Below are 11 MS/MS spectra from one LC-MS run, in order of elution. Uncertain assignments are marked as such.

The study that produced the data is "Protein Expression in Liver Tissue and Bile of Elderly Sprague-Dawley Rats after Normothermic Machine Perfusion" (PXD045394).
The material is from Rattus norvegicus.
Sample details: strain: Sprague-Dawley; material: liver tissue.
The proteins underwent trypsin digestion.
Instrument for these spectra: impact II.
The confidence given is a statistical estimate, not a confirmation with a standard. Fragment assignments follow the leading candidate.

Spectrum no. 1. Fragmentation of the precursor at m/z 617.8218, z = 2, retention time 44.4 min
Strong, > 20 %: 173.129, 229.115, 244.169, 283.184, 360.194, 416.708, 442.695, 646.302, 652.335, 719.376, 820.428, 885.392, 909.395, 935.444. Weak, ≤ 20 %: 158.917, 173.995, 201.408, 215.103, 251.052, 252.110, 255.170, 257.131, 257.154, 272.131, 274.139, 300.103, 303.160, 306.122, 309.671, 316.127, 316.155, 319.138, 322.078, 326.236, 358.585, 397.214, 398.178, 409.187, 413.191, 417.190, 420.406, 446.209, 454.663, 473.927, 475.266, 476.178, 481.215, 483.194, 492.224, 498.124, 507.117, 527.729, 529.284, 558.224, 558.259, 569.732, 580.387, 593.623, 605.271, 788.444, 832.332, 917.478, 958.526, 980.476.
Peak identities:
ion	m/z
y6	719.38
y6^2+	360.19
y7 +T	820.43
y8 +D	935.44
y2-17	272.13
y5-17^2+	303.16
b4-18	397.21
a2	173.13
Best match: VTVDTPYLGNR, probability 0.45

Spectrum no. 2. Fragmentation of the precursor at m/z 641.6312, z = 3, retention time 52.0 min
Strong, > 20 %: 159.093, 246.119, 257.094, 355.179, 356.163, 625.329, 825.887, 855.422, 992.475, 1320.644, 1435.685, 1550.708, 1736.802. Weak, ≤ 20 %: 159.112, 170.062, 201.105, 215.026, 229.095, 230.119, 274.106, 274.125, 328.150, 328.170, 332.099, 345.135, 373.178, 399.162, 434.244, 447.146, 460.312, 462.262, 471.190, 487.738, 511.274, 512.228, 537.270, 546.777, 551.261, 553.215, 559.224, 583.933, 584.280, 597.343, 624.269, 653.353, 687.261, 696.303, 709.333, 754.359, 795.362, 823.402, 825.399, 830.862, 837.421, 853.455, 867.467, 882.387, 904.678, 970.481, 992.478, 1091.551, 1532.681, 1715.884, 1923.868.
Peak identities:
ion	m/z
y4	462.26
y5 +Y	625.33
y6 +E	754.36
y7 +T	855.42
y8 +H	992.48
y9 +V	1091.55
y11 +TQ	1320.64
y12 +D	1435.69
y13 +D	1550.71
y14^2+ +V	825.40
y15 +S	1736.80
y7-18	837.42
y8-18^2+	487.74
y9-18^2+	537.27
y12-18^2+	709.33
y13-18	1532.68
b3-18	355.18
a2	246.12
imm(W)	159.09
Best match: WSVDDTQVHTEYSSLR, probability 0.99
Modified residues: none
Molecular formula: C83H123N23O30
Backbone bonds with an ion: 11 of 15
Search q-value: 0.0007
Residues the ladder does not order: T6-Q7, S13-R16

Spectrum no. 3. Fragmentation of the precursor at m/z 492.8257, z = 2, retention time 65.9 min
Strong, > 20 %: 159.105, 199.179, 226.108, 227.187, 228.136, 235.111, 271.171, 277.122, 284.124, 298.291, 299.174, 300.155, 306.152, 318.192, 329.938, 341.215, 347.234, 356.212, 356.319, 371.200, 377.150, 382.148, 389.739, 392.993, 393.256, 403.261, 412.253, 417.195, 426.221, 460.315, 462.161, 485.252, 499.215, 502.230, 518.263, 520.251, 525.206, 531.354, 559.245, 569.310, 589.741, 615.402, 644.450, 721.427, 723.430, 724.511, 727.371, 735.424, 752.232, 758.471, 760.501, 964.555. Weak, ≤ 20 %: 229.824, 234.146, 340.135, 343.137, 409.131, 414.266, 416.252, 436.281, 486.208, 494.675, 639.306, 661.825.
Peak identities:
ion	m/z
y2 +SK	234.15
y3 +I	347.23
y4 +I	460.32
y5 +A	531.35
y7 +NL	758.47
y8^2+ +L	436.28
b3 +LLN	341.22
a2	199.18
Best match: LLNLAIISK, probability 0.90
Modified residues: none
Molecular formula: C46H85N11O12
Backbone bonds with an ion: 7 of 8
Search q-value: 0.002
Residues the ladder does not order: S8-K9

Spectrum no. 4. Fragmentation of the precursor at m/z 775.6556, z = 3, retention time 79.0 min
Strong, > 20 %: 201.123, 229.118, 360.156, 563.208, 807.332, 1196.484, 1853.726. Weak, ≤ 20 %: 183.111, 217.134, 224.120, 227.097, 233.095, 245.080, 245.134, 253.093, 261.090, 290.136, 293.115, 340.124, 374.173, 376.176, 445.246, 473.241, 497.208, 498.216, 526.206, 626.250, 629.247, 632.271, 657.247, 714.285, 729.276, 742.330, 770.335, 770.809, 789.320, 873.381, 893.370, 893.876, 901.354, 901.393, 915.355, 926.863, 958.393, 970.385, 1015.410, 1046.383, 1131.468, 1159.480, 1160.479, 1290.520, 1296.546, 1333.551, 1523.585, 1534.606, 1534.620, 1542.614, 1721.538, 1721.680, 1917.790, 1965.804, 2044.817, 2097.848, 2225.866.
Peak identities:
ion	m/z
y4	563.21
y6 +PF	807.33
y7 +Y	970.39
y9 +PE	1196.48
y10 +H	1333.55
y13 +WSD	1721.68
y14^2+ +M	926.86
y15 +L	1965.80
y17 +EM	2225.87
b2 +VE	229.12
b3 +M	360.16
b4 +L	473.24
y2-18	293.12
y6-18	789.32
a2	201.12
a4	445.25
EM-28 internal	233.10
DH internal	253.09
EM internal	261.09
SDH internal	340.12
EML internal	374.17
WSDH internal	526.21
PFHDE internal	626.25
Best match: VEMLMWSDHPEYPFHDEY, probability 0.99
Modified residues: none
Molecular formula: C107H141N23O32S2
Backbone bonds with an ion: 10 of 17
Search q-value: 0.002
Residues the ladder does not order: W6-D8, P10-E11, P13-F14, H15-Y18

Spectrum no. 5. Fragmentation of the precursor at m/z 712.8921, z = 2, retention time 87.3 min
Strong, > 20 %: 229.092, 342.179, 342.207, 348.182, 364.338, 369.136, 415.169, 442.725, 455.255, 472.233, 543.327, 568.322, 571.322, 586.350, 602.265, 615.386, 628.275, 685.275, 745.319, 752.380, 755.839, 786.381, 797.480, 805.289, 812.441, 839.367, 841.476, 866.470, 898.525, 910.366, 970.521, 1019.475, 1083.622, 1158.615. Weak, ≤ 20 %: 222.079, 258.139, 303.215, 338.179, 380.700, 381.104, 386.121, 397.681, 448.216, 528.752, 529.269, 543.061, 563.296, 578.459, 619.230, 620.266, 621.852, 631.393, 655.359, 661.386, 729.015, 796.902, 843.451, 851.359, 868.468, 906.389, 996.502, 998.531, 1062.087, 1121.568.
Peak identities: no ion series assigned
Best match: none found

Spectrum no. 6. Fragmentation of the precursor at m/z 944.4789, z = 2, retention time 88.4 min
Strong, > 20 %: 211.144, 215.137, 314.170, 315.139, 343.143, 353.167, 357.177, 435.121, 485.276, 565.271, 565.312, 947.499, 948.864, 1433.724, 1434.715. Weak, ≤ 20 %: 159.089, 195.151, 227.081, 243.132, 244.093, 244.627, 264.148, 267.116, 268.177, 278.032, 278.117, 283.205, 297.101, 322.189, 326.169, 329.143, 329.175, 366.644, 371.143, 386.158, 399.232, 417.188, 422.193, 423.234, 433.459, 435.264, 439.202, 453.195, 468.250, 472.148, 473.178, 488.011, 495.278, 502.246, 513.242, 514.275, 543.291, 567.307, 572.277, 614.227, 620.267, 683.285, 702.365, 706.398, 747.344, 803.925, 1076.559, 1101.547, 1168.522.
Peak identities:
ion	m/z
y3 +FTR	423.23
y5 +AA	565.31
y9	947.50
y10 +E	1076.56
b3 +IQD	357.18
Best match: IQDVWGIEGPIDAAFTR, probability 0.50

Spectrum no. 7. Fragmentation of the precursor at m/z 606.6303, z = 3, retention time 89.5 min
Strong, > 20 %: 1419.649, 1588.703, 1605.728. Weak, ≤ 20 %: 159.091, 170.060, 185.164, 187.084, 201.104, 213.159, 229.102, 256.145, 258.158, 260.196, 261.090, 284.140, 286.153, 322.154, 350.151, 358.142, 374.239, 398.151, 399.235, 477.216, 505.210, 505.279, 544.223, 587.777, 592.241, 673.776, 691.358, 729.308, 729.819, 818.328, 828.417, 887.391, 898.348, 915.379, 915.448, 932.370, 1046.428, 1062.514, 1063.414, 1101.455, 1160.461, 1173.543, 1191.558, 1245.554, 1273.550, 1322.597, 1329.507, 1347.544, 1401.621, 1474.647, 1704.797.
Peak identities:
ion	m/z
y2 +IK	260.20
y3 +N	374.24
y4 +M	505.28
y5 +W	691.36
y6 +H	828.42
y7 +S	915.45
y8 +F	1062.51
y9 +E	1191.56
y10 +M	1322.60
y11 +P	1419.65
y12 +W	1605.73
y13 +V	1704.80
b2 +LV	213.16
b3 +W	399.24
y9-18	1173.54
y12-17	1588.70
a2	185.16
PM-28 internal	201.10
PM internal	229.10
WP-28 internal	256.15
VW-28 internal	258.16
ME internal	261.09
WP internal	284.14
VW internal	286.15
PME internal	358.14
PMEF internal	505.21
WPME internal	544.22
PMEFS internal	592.24
imm(W)	159.09
Best match: LVWPMEFSHWMNIK, probability 0.99
Modified residues: none
Molecular formula: C87H124N20O19S2
Backbone bonds with an ion: 12 of 13
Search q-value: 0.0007
Residues the ladder does not order: I13-K14

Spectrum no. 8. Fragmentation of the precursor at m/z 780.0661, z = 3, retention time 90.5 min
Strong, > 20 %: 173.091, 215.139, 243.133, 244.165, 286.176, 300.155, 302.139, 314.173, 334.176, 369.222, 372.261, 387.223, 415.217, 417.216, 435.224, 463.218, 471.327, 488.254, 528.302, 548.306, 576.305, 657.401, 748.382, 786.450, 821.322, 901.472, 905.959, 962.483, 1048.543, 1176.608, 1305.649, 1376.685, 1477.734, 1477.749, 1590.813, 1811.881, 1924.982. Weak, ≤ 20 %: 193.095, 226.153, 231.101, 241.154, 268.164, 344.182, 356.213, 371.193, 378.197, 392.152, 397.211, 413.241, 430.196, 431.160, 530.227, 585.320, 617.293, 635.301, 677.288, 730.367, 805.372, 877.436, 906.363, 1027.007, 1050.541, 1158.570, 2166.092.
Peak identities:
ion	m/z
y2 +PK	244.17
y3 +K	372.26
y4 +V	471.33
y5 +W	657.40
y6 +E	786.45
y7 +D	901.47
y8 +F	1048.54
y9 +Q	1176.61
y10 +E	1305.65
y11 +A	1376.69
y12 +T	1477.73
y13 +L	1590.81
y14^2+ +Y	877.44
y15^2+ +G	905.96
y16^2+ +L	962.48
y17^2+ +E	1027.01
y18 +I	2166.09
b2 +TA	173.09
b3 +I	286.18
b4 +E	415.22
b5 +L	528.30
b6 +G	585.32
b7 +Y	748.38
y2-18	226.15
b3-18	268.16
b4-18	397.21
b7-18	730.37
a4	387.22
LT internal	215.14
IE internal	243.13
ELG internal	300.16
AIE internal	314.17
LGY internal	334.18
IELG internal	413.24
GYLT internal	435.22
ELGY internal	463.22
DEWV internal	530.23
Best match: TAIELGYLTAEQFDEWVKPK, probability 0.99
Modified residues: none
Molecular formula: C109H164N24O33
Backbone bonds with an ion: 17 of 19
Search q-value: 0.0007
Residues the ladder does not order: T1-A2, P19-K20

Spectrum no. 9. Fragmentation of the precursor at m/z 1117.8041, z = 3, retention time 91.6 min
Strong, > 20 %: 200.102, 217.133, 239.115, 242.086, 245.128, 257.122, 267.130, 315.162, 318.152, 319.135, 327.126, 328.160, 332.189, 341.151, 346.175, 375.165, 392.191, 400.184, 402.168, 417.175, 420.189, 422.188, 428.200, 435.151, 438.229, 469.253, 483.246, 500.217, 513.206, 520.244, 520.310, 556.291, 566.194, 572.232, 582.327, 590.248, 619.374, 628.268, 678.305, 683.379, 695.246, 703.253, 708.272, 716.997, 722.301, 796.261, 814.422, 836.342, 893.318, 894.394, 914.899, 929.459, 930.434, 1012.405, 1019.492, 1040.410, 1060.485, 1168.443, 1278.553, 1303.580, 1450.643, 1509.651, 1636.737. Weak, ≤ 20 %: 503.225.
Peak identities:
ion	m/z
y3 +QGK	332.19
y4 +H	469.25
y5 +I	582.33
y6 +T	683.38
y7 +M	814.42
y8 +D	929.46
y9 +M	1060.49
y11 +GW	1303.58
y12 +F	1450.64
y14 +EG	1636.74
b2 +QA	200.10
b3 +G	257.12
b4 +Y	420.19
b8	894.39
y3-17	315.16
b3-18	239.12
b4-18	402.17
b5-17	500.22
a4	392.19
PFT internal	346.18
Best match: QAGYPFTEDMN[Deamidated]GFQQEGFGWMDMTIHQGK, probability 0.80

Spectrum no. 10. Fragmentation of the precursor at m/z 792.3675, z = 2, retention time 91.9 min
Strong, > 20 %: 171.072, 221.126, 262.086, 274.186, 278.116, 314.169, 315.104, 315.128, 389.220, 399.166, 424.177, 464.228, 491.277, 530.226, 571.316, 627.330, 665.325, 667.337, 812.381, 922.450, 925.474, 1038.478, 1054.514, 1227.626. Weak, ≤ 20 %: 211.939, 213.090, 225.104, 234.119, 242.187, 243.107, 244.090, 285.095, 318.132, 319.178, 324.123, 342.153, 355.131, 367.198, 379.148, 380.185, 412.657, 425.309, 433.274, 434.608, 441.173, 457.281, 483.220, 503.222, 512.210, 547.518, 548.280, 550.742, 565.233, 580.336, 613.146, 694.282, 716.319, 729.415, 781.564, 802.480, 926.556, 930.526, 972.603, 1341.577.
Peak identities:
ion	m/z
y2 +VR	274.19
y3 +D	389.22
y5 +FE	665.33
y6 +F	812.38
y7 +L	925.47
y8 +E	1054.51
b2 +[Carbamyl]-AQ	243.11
b5 +DTA	530.23
b4-18	441.17
b5-18	512.21
AEL internal	314.17
Best match: [Carbamyl]-AQDTAELFFEDVR, probability 0.90
Modified residues: carbamylation on the N-terminus
Molecular formula: C69H102N18O25
Backbone bonds with an ion: 7 of 12
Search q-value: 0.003
Residues the ladder does not order: A1-Q2, D3-A5, F9-E10, V12-R13

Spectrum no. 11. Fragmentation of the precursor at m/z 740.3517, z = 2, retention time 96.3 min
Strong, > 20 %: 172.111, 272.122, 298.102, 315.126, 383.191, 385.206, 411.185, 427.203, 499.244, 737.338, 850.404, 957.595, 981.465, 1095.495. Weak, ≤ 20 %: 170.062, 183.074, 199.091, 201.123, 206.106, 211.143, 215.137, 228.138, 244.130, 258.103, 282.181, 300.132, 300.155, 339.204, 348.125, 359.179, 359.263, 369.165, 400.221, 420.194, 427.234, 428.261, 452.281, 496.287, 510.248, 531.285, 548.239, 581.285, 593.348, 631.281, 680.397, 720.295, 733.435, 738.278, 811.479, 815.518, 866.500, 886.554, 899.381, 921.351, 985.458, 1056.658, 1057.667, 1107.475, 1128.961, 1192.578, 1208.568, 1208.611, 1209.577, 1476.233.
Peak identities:
ion	m/z
y3 +HDR	427.20
y5 +FY	737.34
y5^2+	369.17
y6 +L	850.40
y7 +M	981.47
y8 +N	1095.50
y9 +I	1208.57
b2 +[Carbamyl]-DI	272.12
b3 +I	385.21
b4 +N	499.24
y5-17	720.30
a2	244.13
y9 isotope	1209.58
Best match: [Carbamyl]-DIINMLFYHDR, probability 0.85
Modified residues: carbamylation on the N-terminus
Molecular formula: C66H98N18O19S
Backbone bonds with an ion: 6 of 10
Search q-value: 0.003
Residues the ladder does not order: D1-I2, F7-Y8, H9-R11